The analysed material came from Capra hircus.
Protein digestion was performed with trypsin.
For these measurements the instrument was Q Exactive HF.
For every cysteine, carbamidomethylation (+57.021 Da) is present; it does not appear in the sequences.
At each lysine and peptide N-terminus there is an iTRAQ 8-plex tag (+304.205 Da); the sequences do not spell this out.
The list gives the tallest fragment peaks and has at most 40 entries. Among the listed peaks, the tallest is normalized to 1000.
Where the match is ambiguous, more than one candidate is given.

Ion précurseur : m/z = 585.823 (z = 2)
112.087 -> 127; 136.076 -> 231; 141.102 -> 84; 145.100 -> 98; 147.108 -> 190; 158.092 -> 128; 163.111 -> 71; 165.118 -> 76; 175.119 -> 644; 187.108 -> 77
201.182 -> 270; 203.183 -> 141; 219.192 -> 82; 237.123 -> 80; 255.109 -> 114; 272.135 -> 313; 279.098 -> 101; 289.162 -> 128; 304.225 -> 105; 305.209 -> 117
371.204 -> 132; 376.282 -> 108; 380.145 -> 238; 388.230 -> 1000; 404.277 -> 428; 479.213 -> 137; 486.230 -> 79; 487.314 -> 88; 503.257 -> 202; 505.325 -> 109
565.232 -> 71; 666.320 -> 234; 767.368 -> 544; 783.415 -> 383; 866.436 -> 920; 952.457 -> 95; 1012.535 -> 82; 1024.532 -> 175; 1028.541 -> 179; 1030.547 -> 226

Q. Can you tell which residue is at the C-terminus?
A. R = arginine.

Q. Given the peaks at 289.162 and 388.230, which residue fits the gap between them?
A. The gap comes to 99.068. The residue that fits is valine (V), residue mass 99.068.

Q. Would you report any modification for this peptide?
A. Nope.

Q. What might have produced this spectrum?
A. VTYDVNR
P(correct): 99%

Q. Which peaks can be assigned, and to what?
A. [(112.087, "R-NH3 immonium"), (136.076, "Y immonium"), (158.092, "y1-NH3"), (175.119, "y1"), (272.135, "y2-NH3"), (279.098, "int YD"), (289.162, "y2"), (371.204, "y3-NH3"), (376.282, "a1"), (380.145, "int TYD"), (388.230, "y3"), (404.277, "b1"), (479.213, "int TYDV"), (486.230, "y4-NH3"), (487.314, "b2-H2O"), (503.257, "y4"), (505.325, "b2"), (666.320, "y5"), (767.368, "y6"), (783.415, "b4")]

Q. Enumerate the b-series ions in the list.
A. b1, b2 and b4.

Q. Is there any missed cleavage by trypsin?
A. It has none.

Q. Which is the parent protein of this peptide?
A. Inter-alpha-trypsin inhibitor heavy chain H1 (A0A8C2SJM5), residues 257 to 263; it is shared, with other genes numbering 1.

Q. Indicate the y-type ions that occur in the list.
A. y1, y2, y3, y4, y5 and y6.